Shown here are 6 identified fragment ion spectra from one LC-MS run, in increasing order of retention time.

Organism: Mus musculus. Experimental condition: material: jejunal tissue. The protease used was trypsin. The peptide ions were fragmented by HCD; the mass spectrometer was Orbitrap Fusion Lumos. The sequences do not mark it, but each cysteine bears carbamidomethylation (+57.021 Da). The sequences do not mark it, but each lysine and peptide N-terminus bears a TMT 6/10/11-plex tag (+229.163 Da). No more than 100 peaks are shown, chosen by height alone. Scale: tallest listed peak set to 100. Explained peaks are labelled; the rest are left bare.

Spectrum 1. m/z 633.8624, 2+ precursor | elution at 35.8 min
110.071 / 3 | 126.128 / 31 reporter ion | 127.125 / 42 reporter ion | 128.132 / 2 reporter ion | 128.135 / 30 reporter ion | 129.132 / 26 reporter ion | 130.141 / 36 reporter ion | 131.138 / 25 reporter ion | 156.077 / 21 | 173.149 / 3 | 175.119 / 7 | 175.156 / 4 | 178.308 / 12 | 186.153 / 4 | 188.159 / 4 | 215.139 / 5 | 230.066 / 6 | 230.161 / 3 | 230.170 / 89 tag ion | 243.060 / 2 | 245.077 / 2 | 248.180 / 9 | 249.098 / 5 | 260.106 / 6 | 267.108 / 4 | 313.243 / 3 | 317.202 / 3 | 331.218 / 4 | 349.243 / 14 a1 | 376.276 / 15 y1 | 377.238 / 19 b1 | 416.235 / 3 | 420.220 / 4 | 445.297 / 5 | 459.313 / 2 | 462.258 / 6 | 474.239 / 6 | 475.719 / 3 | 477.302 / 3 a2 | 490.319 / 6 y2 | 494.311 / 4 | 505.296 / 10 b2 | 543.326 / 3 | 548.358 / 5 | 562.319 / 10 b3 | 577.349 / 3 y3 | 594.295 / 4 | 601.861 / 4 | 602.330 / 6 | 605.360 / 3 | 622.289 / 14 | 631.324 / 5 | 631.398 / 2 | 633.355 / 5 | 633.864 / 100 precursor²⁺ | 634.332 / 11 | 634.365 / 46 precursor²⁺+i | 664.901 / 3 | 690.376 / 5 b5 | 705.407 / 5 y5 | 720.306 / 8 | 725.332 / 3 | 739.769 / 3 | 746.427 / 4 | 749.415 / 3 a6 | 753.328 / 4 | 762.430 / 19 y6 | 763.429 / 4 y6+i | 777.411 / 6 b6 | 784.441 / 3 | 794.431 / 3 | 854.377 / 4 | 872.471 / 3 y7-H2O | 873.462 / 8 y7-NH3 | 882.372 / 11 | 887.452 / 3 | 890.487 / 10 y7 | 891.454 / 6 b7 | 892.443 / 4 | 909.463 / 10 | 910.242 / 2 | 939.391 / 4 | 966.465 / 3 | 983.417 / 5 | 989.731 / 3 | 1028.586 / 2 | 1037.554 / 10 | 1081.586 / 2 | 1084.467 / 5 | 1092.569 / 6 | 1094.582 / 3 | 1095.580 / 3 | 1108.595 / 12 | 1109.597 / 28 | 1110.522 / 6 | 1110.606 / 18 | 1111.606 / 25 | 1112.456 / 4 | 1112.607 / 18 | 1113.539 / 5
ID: FQGAGSNK, 99%

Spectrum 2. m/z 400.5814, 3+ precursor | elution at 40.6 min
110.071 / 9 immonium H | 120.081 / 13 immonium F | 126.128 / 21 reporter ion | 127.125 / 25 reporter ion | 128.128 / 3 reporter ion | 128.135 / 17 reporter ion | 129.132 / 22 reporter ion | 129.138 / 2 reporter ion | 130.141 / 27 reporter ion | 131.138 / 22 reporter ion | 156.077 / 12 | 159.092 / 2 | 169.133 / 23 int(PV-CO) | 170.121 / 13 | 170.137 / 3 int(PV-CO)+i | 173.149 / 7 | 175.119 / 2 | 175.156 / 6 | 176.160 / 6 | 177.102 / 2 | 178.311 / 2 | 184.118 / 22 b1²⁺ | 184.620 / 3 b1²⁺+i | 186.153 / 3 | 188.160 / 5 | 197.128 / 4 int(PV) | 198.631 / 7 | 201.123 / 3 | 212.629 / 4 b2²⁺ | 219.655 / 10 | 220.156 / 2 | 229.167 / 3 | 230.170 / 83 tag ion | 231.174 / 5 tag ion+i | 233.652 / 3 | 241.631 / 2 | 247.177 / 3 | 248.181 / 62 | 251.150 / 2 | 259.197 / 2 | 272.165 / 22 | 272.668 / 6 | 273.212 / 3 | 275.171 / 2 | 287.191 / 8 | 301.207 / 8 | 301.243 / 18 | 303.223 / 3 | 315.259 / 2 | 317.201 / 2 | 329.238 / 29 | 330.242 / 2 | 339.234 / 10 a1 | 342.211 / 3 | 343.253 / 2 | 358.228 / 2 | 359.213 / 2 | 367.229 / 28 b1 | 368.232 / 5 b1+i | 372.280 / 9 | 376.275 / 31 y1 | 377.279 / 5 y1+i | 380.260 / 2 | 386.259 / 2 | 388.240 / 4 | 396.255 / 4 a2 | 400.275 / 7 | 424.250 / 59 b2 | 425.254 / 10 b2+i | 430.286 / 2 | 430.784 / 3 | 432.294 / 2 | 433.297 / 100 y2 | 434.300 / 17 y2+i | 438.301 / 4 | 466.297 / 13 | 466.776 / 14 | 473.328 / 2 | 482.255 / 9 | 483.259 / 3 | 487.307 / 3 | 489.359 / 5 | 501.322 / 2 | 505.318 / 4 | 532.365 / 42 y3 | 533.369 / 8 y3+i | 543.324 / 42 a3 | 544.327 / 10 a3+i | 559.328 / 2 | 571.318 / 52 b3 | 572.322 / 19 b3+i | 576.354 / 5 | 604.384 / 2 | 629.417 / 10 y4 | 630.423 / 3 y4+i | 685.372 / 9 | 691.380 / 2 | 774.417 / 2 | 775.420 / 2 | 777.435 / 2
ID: HGFPVGK, 99%

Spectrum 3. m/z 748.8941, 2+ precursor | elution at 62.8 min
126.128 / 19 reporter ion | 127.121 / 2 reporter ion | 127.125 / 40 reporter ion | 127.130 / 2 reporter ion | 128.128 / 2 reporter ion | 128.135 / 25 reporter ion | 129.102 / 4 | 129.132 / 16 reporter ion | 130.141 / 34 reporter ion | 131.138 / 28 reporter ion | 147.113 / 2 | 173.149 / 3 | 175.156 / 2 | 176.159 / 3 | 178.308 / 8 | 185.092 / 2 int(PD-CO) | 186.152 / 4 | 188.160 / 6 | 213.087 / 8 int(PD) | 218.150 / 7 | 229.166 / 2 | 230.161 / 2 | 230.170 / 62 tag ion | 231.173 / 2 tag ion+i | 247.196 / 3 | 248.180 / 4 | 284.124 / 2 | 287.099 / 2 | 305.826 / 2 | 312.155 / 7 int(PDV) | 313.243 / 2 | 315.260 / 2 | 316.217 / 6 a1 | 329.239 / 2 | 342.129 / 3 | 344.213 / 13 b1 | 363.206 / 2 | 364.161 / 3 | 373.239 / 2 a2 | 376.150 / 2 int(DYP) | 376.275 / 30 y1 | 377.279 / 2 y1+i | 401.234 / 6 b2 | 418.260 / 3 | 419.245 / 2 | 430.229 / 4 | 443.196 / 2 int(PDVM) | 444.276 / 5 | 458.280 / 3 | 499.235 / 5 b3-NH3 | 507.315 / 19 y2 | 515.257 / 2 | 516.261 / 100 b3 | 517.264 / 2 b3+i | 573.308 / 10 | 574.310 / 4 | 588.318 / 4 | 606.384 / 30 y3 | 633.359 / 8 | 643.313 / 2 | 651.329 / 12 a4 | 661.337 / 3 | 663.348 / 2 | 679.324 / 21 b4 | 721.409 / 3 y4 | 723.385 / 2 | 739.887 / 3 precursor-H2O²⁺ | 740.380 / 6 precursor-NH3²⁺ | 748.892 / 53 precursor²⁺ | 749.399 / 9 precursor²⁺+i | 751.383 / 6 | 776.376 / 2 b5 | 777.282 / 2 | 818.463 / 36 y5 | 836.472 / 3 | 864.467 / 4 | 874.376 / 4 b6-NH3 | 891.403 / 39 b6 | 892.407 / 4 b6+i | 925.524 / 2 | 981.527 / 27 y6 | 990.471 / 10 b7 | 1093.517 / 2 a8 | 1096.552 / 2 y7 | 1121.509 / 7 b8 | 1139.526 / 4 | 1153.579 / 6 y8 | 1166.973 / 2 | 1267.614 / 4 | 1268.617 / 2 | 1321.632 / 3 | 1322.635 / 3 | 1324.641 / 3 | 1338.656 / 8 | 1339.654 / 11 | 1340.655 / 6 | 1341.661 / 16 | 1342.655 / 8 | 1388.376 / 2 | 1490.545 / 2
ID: NGDYPDVMK, 99%

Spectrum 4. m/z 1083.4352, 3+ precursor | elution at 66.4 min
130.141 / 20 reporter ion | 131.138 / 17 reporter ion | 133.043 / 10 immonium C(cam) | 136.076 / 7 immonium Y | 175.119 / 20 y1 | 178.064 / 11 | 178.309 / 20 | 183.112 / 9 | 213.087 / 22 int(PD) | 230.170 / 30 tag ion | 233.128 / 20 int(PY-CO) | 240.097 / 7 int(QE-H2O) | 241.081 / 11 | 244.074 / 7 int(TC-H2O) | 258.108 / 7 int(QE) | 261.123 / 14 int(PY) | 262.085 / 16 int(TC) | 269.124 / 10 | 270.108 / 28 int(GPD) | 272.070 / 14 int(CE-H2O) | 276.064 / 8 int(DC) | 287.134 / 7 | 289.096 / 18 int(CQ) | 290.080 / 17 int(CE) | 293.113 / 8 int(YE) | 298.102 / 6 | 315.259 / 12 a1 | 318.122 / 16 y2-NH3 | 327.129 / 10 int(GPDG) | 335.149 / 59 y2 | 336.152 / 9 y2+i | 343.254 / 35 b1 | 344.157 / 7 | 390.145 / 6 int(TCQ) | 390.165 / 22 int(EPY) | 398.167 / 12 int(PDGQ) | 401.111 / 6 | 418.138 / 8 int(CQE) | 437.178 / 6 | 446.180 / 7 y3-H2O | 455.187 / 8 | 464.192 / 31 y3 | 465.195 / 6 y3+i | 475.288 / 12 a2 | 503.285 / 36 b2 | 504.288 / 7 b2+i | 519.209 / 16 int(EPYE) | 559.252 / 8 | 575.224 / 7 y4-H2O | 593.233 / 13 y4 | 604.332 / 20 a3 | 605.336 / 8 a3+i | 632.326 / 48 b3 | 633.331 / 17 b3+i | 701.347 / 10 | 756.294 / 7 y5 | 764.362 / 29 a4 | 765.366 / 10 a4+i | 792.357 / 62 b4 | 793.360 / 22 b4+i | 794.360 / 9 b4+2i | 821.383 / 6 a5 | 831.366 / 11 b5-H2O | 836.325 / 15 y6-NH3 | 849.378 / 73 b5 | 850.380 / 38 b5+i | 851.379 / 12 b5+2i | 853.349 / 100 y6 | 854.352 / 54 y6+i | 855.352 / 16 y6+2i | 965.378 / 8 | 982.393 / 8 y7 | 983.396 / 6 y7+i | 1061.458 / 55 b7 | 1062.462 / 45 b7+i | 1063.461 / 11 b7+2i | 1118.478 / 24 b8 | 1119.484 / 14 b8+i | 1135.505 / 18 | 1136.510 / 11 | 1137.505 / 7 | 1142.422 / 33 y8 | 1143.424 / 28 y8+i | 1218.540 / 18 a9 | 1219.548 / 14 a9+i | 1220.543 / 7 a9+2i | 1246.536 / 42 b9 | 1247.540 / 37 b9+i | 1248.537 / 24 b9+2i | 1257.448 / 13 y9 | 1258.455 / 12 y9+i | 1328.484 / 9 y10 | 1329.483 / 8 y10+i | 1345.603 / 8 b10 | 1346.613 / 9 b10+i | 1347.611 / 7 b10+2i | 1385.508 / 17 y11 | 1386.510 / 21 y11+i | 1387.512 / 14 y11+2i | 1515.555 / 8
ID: LCECGPDGQVTCQEGADCEPYEECR, 99%

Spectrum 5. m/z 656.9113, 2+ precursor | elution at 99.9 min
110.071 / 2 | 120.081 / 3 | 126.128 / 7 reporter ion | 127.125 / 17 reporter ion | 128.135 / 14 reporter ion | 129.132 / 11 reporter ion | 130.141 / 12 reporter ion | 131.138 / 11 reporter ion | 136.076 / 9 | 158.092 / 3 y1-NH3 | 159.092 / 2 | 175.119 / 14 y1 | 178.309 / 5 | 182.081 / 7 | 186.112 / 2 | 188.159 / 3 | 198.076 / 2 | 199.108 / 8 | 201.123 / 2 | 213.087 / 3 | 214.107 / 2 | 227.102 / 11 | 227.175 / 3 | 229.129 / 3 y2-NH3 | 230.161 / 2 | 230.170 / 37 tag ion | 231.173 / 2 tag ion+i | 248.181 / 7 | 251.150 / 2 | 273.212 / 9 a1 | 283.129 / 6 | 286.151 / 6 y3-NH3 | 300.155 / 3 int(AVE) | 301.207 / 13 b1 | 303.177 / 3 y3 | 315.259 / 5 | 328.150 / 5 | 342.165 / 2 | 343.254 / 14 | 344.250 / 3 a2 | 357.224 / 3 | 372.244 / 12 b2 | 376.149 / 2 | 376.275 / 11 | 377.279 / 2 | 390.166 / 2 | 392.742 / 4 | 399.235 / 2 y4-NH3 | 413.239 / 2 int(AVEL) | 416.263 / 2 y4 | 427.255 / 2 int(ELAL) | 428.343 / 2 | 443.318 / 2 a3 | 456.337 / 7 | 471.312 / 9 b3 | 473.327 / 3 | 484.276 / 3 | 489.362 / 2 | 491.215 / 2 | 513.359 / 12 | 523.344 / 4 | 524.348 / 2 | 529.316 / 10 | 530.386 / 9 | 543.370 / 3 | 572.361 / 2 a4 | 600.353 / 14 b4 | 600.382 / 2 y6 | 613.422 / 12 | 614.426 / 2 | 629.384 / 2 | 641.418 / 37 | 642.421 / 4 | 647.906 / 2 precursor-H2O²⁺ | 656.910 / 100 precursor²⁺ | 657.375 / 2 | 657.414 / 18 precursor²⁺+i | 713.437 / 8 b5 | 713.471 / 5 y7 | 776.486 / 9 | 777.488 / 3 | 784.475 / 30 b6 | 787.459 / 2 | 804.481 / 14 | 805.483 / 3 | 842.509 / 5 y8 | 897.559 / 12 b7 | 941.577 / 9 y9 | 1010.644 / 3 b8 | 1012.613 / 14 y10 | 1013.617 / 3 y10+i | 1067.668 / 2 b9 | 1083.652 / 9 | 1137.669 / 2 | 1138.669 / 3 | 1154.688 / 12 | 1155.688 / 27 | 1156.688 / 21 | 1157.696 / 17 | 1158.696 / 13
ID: AAVELALLGAR, 99%

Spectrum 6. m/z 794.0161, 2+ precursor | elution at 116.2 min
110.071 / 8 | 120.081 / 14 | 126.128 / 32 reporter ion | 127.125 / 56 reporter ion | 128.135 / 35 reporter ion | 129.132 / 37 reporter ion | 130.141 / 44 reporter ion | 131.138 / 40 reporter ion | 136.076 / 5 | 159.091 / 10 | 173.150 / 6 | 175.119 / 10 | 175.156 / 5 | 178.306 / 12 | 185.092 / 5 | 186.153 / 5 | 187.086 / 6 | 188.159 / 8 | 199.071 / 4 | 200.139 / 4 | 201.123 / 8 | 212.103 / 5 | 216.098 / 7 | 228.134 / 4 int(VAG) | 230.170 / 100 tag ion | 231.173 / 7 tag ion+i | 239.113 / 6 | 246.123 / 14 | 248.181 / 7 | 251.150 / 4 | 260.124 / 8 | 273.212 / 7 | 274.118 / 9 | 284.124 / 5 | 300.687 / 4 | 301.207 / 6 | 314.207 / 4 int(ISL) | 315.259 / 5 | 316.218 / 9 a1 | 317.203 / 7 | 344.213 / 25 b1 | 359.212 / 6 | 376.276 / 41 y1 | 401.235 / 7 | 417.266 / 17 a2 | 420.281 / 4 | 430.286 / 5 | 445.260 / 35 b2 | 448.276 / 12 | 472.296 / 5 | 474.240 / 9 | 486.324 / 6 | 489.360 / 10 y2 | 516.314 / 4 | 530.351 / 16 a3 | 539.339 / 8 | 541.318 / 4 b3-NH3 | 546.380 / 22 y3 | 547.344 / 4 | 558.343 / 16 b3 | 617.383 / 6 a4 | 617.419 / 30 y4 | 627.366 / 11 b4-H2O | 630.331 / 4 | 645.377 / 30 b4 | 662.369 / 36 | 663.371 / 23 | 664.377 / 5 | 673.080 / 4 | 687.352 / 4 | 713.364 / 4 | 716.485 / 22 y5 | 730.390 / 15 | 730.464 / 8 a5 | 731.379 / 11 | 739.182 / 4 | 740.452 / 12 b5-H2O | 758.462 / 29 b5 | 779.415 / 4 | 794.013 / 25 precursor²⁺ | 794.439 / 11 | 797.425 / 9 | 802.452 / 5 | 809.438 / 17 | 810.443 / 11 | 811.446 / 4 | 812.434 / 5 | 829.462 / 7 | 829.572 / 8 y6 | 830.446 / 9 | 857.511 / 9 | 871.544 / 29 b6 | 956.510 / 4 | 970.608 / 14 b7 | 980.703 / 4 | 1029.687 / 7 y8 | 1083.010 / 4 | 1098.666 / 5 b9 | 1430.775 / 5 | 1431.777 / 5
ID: NTISLLVAGLK, 99%
Likely also present: AFVDFFSQCLHEEYK, 3+, precursor 793.40. Ions: 448.28 b2, 539.34 y2, 547.34 b3, 662.37 b4, 797.43 y4, 809.44 b5, 956.51 b6